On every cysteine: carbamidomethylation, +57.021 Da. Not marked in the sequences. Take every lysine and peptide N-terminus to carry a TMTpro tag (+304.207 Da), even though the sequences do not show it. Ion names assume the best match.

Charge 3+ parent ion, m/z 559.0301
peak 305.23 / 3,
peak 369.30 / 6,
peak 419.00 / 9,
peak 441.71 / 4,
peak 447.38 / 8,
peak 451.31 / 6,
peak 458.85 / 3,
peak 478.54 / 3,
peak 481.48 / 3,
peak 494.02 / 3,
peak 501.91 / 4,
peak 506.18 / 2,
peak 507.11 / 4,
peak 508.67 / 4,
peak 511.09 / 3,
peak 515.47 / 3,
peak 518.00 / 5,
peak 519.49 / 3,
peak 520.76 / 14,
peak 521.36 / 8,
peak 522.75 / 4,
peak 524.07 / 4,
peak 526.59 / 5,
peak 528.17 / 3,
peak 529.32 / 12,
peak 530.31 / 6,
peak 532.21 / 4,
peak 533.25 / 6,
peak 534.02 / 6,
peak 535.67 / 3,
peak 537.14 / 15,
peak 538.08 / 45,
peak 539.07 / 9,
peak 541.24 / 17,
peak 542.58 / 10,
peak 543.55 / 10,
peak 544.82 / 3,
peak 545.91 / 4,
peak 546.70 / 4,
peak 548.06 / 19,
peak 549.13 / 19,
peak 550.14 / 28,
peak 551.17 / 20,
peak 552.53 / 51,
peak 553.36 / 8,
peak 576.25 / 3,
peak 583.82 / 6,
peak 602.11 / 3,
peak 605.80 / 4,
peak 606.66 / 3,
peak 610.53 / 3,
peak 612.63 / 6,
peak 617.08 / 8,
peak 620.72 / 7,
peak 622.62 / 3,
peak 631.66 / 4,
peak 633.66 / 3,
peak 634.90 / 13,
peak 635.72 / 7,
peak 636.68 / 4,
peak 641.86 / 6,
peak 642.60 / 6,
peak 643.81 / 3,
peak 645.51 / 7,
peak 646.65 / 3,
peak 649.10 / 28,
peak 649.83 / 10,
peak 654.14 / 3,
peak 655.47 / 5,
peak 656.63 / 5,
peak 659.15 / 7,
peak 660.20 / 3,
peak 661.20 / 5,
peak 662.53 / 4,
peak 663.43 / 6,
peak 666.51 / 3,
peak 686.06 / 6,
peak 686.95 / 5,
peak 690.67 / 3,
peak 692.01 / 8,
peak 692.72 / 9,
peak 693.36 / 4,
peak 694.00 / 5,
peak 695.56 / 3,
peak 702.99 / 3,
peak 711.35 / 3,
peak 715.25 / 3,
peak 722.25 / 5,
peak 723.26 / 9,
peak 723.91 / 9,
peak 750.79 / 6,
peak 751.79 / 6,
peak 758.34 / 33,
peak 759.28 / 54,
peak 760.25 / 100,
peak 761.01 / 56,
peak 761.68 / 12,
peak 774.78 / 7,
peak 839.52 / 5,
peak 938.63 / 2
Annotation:
- b(4)^2+, 520.76
- b(2)^2+, 419.00
- y(1), 451.31
- y(5), 839.52
- y(6), 938.63
ID: KVGFSPK (prob. 0.90)
Modifications: only the fixed ones | Elemental formula: C60[13C]21H134N12[15N]6O18 | Calculated monoisotopic mass: 1674.0650 Da | Explained intensity: 4% | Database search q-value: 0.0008 | Neutral mass: 1674.068 Da | Order not fixed by the main ion series: G3-F4, S5-P6

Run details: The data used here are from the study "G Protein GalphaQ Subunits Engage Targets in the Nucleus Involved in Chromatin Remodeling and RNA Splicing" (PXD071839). The origin of the sample is Homo sapiens. Recorded for this sample: strain: HEK293A; material: cells; extract: streptavidin pulldown of biotinylated proteins; multiplexed conditions: Galphaq(Q209L)-TurboID, Galphaq(wild type)-TurboID, TurboID-CaaX control. Digestion: trypsin. Precursors were fragmented using CID; instrument: Orbitrap Fusion. Fragment masses are of low resolution, good to about 0.5 m/z.